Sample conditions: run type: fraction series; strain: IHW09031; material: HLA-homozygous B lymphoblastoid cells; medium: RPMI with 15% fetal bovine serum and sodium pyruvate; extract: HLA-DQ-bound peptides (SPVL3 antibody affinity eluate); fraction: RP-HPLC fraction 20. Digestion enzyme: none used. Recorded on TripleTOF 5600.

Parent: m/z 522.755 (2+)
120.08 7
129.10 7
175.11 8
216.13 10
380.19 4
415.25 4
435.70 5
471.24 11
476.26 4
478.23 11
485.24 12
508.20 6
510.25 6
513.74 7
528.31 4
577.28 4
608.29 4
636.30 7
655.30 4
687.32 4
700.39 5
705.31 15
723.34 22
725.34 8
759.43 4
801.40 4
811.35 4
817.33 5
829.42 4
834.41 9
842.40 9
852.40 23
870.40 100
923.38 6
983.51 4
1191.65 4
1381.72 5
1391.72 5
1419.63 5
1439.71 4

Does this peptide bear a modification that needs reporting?
The answer is no.

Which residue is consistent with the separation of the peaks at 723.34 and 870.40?
The interval measures 147.06 and matches phenylalanine (F), residue mass 147.07.

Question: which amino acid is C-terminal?
Glycine [G].

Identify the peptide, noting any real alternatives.
  SKFDTGSFVG (0.99)

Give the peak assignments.
immonium F at 120.08, y2 at 175.11, b2 at 216.13, b8^2 at 435.70, b4 at 478.23, b9^2 at 485.24, precursor-18^2 at 513.74, b6 at 636.30, b7-18 at 705.31, b7 at 723.34, y8-18 at 811.35, a8 at 842.40, b8-18 at 852.40, b8 at 870.40